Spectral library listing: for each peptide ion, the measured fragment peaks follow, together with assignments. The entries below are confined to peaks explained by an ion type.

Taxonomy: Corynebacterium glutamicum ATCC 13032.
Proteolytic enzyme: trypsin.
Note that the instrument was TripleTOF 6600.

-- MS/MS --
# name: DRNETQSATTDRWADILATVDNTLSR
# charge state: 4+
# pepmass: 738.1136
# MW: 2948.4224
           peak_mz Relative intensity                ion
--------------------------------------------------------
           158.094                 12             y1-NH3
           159.091                 22              Imm-W
           175.118                 25                 y1
           272.135                 10                 b2
           375.235                 13                 y3
           529.253                 18      internal-DRWA
           590.329                 34                 y5
           688.339                 16             y6-NH3
           705.359                 50                 y6
           804.415                 28                 y7
           831.354                 11                 b7
           902.391                 14                 b8
           905.477                  9                 y8
           958.481                 13             y9-H2O
           976.507                 28                 y9
          1219.499                 16                b11
          1632.729                 13                b14
          1730.716                 14            b15-NH3
          1747.772                100                b15
Certainty: confident